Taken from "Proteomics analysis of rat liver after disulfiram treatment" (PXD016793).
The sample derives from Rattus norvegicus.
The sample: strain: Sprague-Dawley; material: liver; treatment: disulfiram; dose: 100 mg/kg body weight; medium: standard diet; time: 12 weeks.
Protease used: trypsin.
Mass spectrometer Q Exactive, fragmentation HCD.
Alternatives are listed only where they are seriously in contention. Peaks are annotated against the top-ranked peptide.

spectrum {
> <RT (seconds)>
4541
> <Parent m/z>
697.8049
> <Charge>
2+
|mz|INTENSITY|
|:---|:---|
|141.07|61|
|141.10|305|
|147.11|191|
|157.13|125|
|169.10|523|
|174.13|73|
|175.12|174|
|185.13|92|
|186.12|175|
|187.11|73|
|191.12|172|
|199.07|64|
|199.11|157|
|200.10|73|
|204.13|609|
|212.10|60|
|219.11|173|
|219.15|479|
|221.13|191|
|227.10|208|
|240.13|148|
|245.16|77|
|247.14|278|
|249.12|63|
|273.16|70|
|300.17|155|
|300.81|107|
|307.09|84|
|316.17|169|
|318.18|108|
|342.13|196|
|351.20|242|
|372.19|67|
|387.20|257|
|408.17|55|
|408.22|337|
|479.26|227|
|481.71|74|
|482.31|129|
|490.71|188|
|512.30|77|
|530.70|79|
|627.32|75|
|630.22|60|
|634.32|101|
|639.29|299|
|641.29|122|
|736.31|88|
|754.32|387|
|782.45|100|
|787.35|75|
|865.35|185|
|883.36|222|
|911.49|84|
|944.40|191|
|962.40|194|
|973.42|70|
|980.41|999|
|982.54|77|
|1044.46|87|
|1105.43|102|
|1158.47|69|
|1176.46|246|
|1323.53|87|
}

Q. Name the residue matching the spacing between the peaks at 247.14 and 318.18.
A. Peak-to-peak difference 71.04; matches alanine (A), residue mass 71.04.

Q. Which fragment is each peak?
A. {"147.11": "y1 +K", "204.13": "y2 +G", "351.20": "y3 +F", "408.22": "y4 +G", "479.26": "y5 +A", "639.29": "y6 +C[+57.0215]", "754.32": "y7 +D", "883.36": "y8 +E", "980.41": "y9 +P", "490.71": "y9++", "247.14": "b2 +VF", "318.18": "b3 +A", "641.29": "b6 +N[-17.0265]PE", "186.12": "y2-H2O", "187.11": "y2-NH3", "736.31": "y7-H2O", "865.35": "y8-H2O", "962.40": "y9-H2O", "481.71": "y9-H2O++", "530.70": "y10-NH3++", "300.17": "b3-H2O", "219.15": "a2", "191.12": "internal FA-CO", "199.11": "internal PE-CO", "219.11": "internal FA", "227.10": "internal PE", "342.13": "internal PED", "630.22": "internal PEDC[+57.0215]AG"}

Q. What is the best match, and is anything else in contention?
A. VFAN[-17.0265]PEDC[+57.0215]AGFGK
Confidence: very likely
Could also be: none close

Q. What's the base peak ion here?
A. Ion: y9. m/z: 980.41. Corresponds to the last 9 residues (PEDCAGFGK), charge 1+.

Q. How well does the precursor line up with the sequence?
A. With a calculated m/z of 697.8059, the error comes to -1.4 ppm.

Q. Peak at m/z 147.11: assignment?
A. That peak, m/z 147.11, is y1: the last residue (K), charge 1+.

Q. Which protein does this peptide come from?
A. Microsomal glutathione S-transferase 1 (Mgst1, P08011), residues 43 to 55.